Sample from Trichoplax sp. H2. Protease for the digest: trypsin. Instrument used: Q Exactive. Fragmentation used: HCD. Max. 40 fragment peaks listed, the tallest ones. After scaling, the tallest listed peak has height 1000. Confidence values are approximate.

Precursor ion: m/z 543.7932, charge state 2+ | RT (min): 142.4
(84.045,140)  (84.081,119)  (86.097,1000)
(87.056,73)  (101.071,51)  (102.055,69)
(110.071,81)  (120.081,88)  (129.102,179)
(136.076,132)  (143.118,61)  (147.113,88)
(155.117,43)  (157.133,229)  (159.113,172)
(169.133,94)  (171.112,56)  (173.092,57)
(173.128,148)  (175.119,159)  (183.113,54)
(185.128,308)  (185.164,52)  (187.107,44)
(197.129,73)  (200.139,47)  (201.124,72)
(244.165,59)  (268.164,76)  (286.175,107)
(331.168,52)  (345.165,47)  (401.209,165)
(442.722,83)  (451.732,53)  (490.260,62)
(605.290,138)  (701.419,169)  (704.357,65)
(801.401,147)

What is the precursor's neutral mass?
1085.572 Da, where the mass equals 2 times (m/z − 1.00728).

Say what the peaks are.
175.119: y1
490.260: y4
605.290: y5
704.357: y6
801.401: y7
401.209: y7^2+
451.732: y8^2+
185.128: b2
286.175: b3
442.722: y8-18^2+
268.164: b3-18
157.133: a2
169.133: int. PV-28
173.092: int. AT
173.128: int. LS-28
183.113: int. LS-18
197.129: int. PV
201.124: int. LS
86.097: Imm-L/I

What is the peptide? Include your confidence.
LATPVDLSDR (0.99)

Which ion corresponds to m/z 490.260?
m/z 490.260 is labelled y4, which refers to the last 4 residues (LSDR), charge 1+.

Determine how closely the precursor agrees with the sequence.
The computed m/z is 543.7931; the error is therefore +0.1 ppm.

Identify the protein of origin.
T-complex protein 1 subunit delta (TRIADDRAFT_63418, B3SAB2, Trichoplax adhaerens), residues 143 to 152; number of other genes with the same peptide: 1.

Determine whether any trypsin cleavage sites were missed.
Zero.